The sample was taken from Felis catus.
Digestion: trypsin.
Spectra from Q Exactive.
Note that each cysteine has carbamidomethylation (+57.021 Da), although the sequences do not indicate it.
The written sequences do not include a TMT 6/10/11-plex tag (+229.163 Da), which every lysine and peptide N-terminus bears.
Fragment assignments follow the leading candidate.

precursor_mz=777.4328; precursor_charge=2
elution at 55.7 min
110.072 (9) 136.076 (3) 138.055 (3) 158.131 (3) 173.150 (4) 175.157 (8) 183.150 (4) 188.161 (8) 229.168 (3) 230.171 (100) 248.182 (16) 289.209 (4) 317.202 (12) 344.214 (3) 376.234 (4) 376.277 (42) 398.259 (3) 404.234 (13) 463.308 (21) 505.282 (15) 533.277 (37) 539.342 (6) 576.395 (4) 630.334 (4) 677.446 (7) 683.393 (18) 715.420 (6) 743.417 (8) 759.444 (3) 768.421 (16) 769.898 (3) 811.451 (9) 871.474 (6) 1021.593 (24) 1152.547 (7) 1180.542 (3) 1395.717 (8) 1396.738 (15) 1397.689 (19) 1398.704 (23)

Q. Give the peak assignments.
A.
  376.277 y1
  539.342 y2
  683.393 y4
  811.451 y5
  1021.593 y7
  317.202 b1
  404.234 b2
  533.277 b3
  630.334 b4
  743.417 b5
  871.474 b6
  289.209 a1
  376.234 a2
  505.282 a3
  715.420 a5
  768.421 p-H2O++
  136.076 imm. Y
  230.171 whole tag

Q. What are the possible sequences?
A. SSEPIQGSYK (99%)

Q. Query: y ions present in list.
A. y1, y2, y4, y5 and y7.

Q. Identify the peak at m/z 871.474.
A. Assignment for m/z 871.474: b6, i.e. the first 6 residues (SSEPIQ), charge 1+.

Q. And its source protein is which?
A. Alpha-2-macroglobulin (A2M, A0ABI7YCN6), residues 184 to 193.

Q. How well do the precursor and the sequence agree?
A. The deviation from the calculated m/z of 777.4324 is +0.5 ppm.